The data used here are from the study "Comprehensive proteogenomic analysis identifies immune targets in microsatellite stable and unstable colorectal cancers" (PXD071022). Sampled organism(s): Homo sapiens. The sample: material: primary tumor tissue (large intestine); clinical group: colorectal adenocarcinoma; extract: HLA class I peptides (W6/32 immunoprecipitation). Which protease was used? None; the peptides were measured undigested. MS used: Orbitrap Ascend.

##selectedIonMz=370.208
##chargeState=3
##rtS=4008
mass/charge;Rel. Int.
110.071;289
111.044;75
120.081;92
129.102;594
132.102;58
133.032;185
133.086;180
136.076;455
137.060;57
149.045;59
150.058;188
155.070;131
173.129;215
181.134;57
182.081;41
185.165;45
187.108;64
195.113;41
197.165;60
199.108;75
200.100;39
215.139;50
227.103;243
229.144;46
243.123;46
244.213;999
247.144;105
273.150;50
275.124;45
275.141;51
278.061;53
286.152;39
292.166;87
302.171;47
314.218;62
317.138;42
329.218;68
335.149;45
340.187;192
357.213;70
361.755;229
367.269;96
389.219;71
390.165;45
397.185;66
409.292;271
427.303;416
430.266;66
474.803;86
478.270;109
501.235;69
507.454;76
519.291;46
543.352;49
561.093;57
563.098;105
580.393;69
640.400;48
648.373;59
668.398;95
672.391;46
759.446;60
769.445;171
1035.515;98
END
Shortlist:
#1 KYPEIKSLM | strong
Mods: none
Chemical formula: C51H85N11O14S
Matched intensity: 14%
Backbone bonds with an ion: 5 of 8
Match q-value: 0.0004
Protein's organism: Homo sapiens
Measured neutral mass: 1107.602 Da
Identified fragments: immonium Y (136.076), y1+ (150.058), b3++ (195.113), b2-NH3+ (275.141), b2+ (292.166), b3+ (389.219), y4+ (478.270), b4-NH3+ (501.235), b6+ (759.446)